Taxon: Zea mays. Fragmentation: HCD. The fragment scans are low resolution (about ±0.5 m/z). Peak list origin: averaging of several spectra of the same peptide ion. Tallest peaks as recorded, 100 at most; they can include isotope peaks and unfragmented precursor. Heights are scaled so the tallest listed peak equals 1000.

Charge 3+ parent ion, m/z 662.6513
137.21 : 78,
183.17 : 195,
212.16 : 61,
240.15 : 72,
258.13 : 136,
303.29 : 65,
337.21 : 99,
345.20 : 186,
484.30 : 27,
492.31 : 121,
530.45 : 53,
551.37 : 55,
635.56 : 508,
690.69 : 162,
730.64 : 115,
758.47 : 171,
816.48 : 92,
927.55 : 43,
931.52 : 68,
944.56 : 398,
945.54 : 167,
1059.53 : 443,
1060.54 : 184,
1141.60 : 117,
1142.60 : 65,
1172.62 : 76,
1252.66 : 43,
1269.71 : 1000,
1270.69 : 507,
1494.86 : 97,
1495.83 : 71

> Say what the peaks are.
303.29 y2 +RK; 758.47 y5 +EYY; 944.56 y6 +W; 1059.53 y7 +D; 530.45 y7 2+; 1172.62 y8 +I; 1269.71 y9 +P; 635.56 y9 2+; 1494.86 y11 +PQ; 492.31 b4; 1252.66 y9-NH3; 690.69 y10-H2O 2+; 345.20 b3-H2O; 945.54 y6 isotope; 1060.54 y7 isotope; 1270.69 y9 isotope; 1495.83 y11 isotope

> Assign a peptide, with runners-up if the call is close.
FSQEPQPIDWEYYRK - 99%

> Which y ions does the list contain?
y2, y5, y6, y7, y8, y9 and y11.

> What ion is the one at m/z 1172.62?
You are looking at y8 at m/z 1172.62, which corresponds to the last 8 residues (IDWEYYRK), charge 1+.